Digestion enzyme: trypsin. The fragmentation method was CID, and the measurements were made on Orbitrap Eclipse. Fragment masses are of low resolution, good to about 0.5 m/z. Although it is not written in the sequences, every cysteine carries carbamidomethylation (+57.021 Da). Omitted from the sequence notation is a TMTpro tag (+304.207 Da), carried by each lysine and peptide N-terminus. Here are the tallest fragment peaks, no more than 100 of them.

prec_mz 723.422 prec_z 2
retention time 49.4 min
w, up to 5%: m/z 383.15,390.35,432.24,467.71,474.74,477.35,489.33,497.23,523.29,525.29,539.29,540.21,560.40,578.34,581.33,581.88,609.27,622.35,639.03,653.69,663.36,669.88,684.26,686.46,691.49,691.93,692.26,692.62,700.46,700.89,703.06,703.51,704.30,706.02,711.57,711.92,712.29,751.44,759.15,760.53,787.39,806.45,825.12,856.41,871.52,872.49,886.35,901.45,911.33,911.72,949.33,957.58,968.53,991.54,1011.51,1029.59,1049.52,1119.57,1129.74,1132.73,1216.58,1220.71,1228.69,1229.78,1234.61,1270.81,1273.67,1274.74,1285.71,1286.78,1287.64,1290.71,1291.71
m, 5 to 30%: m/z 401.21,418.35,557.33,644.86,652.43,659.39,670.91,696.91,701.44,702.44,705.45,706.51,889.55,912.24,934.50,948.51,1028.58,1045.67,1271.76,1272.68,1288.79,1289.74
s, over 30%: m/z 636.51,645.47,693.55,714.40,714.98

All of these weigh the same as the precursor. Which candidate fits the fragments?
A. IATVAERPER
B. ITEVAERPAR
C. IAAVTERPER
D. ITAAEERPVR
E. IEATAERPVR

Answer: C
Counting the matched b and y ions gives 14 for A, 4 for B, 17 for C, 5 for D and 4 for E.

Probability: 99%
Identified fragments: b9++ at 636.51, parent-H2O++ at 714.40, b9+ at 1271.76, b6+ at 889.55, y4+ at 557.33, y9+ at 1028.58, y3+ at 401.21, b1+ at 418.35, b7+ at 1045.67, b4+ at 659.39, b9+ isotope at 1272.68, b2+ at 489.33, b3+ at 560.40, b6-H2O+ at 871.52, y9-NH3+ at 1011.51, b5+ at 760.53, y4-H2O+ at 539.29, y8+ at 957.58, y5+ at 686.46, b6-H2O+ isotope at 872.49, a1+ at 390.35, y6+ at 787.39, y9+ isotope at 1029.59